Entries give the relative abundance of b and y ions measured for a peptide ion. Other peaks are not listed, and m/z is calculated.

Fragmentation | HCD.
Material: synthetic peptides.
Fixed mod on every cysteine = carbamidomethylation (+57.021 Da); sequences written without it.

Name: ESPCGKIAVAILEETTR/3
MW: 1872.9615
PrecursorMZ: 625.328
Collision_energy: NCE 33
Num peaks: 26
175.12 106 y1
217.08 59 b2
276.17 44 y2
374.70 27 y6 2+
377.21 185 y3
431.24 12 y7 2+
471.74 15 b9 2+
474.17 10 b4
506.26 402 y4
507.26 124 b10 2+
563.80 10 b11 2+
635.30 999 y5
748.38 977 y6
749.38 305 b14 2+
772.37 33 b7
780.92 37 y14 2+
829.45 115 y15 2+
843.40 86 b8
861.47 291 y7
932.50 321 y8
942.47 44 b9
1013.51 140 b10
1031.57 80 y9
1102.61 100 y10
1126.59 49 b11
1215.69 39 y11

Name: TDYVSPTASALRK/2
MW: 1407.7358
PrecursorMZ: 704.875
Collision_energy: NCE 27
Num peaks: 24
147.11 16 y1
217.08 121 b2
303.21 17 y2
380.15 677 b3
416.30 13 y3
422.26 100 y8 2+
465.77 234 y9 2+
479.21 192 b4
487.34 26 y4
515.31 81 y10 2+
566.25 145 b5
574.37 63 y5
596.84 359 y11 2+
631.82 5 b12 2+
645.40 37 y6
654.35 48 y12 2+
663.30 8 b6
746.45 48 y7
835.38 6 b8
843.50 973 y8
930.54 999 y9
1029.61 208 y10
1192.67 48 y11
1262.64 16 b12

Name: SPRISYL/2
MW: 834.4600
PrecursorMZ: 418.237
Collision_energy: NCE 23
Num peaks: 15
132.10 583 y1
185.09 28 b2
227.64 4 b4 2+
271.16 50 b5 2+
295.17 194 y2
341.19 107 b3
352.69 88 b6 2+
374.72 228 y6 2+
382.20 22 y3
454.28 140 b4
495.28 24 y4
541.31 552 b5
651.38 143 y5
704.37 999 b6
748.44 96 y6

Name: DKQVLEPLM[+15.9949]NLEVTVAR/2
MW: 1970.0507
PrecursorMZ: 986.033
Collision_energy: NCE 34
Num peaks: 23
175.12 223 y1
244.13 652 b2
246.16 142 y2
345.22 95 y3
372.19 999 b3
446.27 249 y4
462.26 16 b8 2+
471.26 725 b4
545.34 226 y5
584.34 373 b5
629.84 185 y11 2+
674.38 139 y6
713.38 441 b6
787.47 88 y7
810.44 19 b7
901.51 166 y8
923.52 21 b8
928.52 24 y16 2+
1048.55 87 y9
1161.63 43 y10
1258.68 847 y11
1387.72 190 y12
1500.81 55 y13